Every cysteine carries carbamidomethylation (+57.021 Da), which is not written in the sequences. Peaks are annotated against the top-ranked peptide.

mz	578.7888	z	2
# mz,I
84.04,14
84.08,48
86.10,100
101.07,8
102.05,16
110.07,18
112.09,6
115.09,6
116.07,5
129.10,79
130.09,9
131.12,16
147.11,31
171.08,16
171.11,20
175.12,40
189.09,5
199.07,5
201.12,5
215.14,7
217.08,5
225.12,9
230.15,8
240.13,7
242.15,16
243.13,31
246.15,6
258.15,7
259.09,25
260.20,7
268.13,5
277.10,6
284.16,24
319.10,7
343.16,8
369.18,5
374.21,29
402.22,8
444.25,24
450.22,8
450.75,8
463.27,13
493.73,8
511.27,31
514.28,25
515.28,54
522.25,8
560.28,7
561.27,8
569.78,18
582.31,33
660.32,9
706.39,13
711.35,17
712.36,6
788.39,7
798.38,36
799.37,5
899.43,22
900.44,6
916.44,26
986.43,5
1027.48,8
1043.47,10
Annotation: 84.04 E-H2O immonium, 86.10 L/I immonium, 102.05 E immonium, 110.07 H immonium, 112.09 R-NH3 immonium, 171.11 b2, 175.12 y1, 230.15 a3, 240.13 b3-H2O, 246.15 y2, 258.15 b3, 374.21 y4, 450.22 y9 2+, 493.73 y10 2+, 511.27 y5, 522.25 y11 2+, 569.78 parent-H2O 2+, 582.31 y6, 711.35 y7, 798.38 y8, 899.43 y9, 1043.47 y11
Possible peptides:
- LGSTSEAHGAAR [confident]
Chemical formula: C46H77N17O18 | Backbone bonds with an ion: 10 of 11 | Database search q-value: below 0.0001 | Source protein: WAS/WASL interacting protein family member 3 (WIPF3, A0A1D5RB54) | Protein positions: 152-163 | Precursor neutral mass: 1155.563 Da | Order not fixed by the main ion series: G9-A10

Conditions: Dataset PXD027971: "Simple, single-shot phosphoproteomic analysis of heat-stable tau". Species listed for the study: Macaca mulatta and Rattus norvegicus. Sample conditions: material: dorsolateral prefrontal cortex; time: 19.5 years of age; age group: aged, low tau phosphorylation; extract: heat-stable fraction, total lysate (unenriched). The digestion used trypsin. Instrument used: Q Exactive.